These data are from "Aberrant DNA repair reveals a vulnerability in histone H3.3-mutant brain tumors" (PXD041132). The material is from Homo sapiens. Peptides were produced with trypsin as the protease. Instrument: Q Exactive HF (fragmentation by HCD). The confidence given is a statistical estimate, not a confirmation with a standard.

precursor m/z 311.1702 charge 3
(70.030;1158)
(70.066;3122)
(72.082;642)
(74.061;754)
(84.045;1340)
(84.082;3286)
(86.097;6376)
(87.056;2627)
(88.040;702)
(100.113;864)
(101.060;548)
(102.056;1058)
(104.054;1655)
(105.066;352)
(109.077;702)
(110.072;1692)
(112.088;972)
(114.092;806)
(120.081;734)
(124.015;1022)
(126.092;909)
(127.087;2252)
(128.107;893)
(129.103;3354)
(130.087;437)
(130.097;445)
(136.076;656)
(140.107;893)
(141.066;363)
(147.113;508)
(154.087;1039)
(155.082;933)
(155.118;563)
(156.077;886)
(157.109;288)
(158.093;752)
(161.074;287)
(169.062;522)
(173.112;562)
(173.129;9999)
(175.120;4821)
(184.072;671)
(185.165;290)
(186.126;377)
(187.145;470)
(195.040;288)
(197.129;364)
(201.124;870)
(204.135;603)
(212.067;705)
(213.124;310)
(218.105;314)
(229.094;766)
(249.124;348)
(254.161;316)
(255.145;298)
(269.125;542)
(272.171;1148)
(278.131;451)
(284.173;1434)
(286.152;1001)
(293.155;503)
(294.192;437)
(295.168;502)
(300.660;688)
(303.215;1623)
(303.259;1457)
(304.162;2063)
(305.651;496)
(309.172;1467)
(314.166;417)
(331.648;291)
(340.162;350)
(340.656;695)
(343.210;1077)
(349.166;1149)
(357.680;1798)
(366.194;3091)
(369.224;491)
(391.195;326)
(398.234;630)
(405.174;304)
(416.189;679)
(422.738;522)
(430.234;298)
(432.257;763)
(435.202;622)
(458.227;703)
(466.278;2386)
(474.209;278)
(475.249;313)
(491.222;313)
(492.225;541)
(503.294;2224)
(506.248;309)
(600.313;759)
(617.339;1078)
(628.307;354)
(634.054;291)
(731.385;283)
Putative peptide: SINNAEKR, 0.99
PTMs: none; Error: +0.5 ppm; Bonds covered: 7 of 7; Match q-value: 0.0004; Protein: Small ribosomal subunit protein uS8 (RPS15A, P62244); Protein positions: 13-20; Organism: Homo sapiens; Observed mass: 930.489 Da
Annotation: y1 (175.12); y2 (303.22); y3 (432.26); y4 (503.29); y5 (617.34); y5++ (309.17); y6 (731.39); y6++ (366.19); y7++ (422.74); b2 (201.12); y1-H2O (157.11); y1-NH3 (158.09); y5-NH3 (600.31); y5-NH3++ (300.66); y6-NH3++ (357.68); a2 (173.13); immonium E-H2O (84.05); immonium K-NH3 (84.08); immonium L/I (86.10); immonium N (87.06); immonium E (102.06); immonium R-NH3 (112.09)